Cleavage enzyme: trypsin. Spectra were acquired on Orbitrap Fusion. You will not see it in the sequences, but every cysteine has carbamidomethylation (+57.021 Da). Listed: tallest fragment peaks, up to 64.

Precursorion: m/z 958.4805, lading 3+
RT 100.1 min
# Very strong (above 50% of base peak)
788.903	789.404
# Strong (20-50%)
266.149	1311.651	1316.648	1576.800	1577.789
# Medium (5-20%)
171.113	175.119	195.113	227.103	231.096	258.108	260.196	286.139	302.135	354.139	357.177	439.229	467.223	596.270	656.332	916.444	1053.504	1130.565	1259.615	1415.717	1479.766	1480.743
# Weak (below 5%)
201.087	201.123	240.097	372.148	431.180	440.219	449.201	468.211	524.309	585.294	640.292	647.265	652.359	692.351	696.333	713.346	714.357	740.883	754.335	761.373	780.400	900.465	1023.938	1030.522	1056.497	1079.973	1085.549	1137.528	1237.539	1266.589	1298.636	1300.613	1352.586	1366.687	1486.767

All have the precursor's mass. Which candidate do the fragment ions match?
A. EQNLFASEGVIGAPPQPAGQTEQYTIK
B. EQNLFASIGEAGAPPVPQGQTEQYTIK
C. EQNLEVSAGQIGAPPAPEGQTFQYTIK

C

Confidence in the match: 0.99
Marked peaks: IG internal (171.11) | PP internal (195.11) | PE internal (227.10) | b2-H2O (240.10) | b2 (258.11) | y2 (260.20) | APP internal (266.15) | b3-H2O (354.14) | NLE internal (357.18) | b3 (372.15) | b4-H2O (467.22) | b4-NH3 (468.21) | y4 (524.31) | b5-H2O (596.27) | y5 (652.36) | y11²⁺ (656.33) | b6-NH3 (696.33) | b6 (713.35) | y14-NH3²⁺ (780.40) | y14²⁺ (788.90) | y14²⁺ M+1 (789.40) | y7 (900.47) | b10 (1056.50) | y9 (1085.55) | y22²⁺ (1130.57) | y11 (1311.65) | y13 (1479.77) | y14 (1576.80)
Another precursor seems to contribute: TEAEAVGETLNEAQDLAR [z=2] - y1 (175.12) | b2 (231.10) | b3 (302.14) | y8 (916.44) | y11 (1259.62) | y12 (1316.65) | y13 (1415.72)